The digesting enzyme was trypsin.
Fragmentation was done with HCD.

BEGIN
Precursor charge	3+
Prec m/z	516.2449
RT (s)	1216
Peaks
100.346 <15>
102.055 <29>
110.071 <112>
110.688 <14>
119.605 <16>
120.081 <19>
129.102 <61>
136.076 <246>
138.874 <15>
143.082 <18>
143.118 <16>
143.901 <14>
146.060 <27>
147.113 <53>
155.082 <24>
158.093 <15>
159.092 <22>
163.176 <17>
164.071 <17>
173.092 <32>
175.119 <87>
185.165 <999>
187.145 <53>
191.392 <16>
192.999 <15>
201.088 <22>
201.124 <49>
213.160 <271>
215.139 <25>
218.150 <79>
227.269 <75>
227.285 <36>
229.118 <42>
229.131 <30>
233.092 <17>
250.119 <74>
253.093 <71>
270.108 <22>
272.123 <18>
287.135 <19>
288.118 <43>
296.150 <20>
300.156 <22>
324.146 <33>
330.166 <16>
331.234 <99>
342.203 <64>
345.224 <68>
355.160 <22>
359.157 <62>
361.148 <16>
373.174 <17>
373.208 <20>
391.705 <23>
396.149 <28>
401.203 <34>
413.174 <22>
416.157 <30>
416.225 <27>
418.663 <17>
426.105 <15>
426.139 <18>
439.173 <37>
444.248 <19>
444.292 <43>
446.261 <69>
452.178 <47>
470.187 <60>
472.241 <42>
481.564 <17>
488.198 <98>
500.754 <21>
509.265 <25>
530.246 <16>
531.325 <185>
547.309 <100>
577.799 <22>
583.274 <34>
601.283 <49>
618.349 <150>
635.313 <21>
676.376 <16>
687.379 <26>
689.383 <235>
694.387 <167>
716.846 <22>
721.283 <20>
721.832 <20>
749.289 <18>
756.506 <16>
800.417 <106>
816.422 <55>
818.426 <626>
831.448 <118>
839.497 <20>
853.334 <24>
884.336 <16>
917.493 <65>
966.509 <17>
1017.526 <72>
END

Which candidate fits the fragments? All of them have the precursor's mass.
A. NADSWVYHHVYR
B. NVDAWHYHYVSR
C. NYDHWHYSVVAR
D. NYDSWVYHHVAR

Answer C: NYDHWHYSVVAR. The b and y ions that match come to 2 for A, 2 for B, 13 for C and 6 for D.

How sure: 99%
Ions assigned: 175.119 y1+, 345.224 y3+, 444.292 y4+, 531.325 y5+, 694.387 y6+, 831.448 y7+, 416.225 y7++, 1017.526 y8+, 509.265 y8++, 577.799 y9++, 635.313 y10++, 716.846 y11++, 853.334 b6+, 158.093 y1-NH3+, 229.131 y2-NH3+, 676.376 y6-H2O+, 500.754 y8-NH3++, 418.663 b6-NH3++, 250.119 a2+, 416.157 internal YDH, 439.173 internal DHW, 110.071 imm H, 136.076 imm Y, 159.092 imm W